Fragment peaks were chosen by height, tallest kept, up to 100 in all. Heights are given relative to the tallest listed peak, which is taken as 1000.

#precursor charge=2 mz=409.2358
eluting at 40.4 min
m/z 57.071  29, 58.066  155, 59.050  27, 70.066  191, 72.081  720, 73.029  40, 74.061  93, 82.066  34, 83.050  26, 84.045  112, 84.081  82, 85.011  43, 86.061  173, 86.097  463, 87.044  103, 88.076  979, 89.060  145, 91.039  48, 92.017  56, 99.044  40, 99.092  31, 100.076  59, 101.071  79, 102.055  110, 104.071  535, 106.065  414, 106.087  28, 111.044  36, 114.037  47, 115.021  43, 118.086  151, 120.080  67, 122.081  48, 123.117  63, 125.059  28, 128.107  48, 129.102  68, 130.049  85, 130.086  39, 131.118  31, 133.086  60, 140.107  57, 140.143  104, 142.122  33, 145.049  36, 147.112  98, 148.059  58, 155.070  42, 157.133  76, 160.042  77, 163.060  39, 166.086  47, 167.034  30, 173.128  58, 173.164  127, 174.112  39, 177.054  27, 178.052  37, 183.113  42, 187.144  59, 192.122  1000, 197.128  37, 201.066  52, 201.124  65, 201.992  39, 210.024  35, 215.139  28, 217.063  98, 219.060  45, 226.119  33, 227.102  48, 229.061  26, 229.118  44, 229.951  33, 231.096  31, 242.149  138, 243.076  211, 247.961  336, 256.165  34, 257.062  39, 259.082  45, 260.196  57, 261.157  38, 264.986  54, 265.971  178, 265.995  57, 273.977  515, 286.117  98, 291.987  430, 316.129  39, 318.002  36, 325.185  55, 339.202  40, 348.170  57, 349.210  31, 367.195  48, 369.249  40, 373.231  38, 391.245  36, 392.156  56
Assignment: LTDVELK
Assignment confidence: 0.70
Alternative assignments: anything else (0.30)
Neutral mass: 816.457 Da
Fragment ions:
m/z 72.081: imm V
m/z 74.061: imm T
m/z 84.045: imm E-H2O
m/z 84.081: imm K-NH3
m/z 86.097: imm L/I
m/z 102.055: imm E
m/z 129.102: y1-H2O
m/z 130.086: y1-NH3
m/z 147.112: y1
m/z 187.144: a2
m/z 197.128: b2-H2O
m/z 215.139: b2
m/z 260.196: y2

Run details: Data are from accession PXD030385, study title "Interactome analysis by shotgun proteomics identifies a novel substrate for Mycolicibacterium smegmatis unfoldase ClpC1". Taxon: Mycolicibacterium smegmatis MC2 155. Experimental condition: strain: MC2155; treatment: anti-FLAG co-immunoprecipitation. Digested with trypsin. The instrument used was Q Exactive.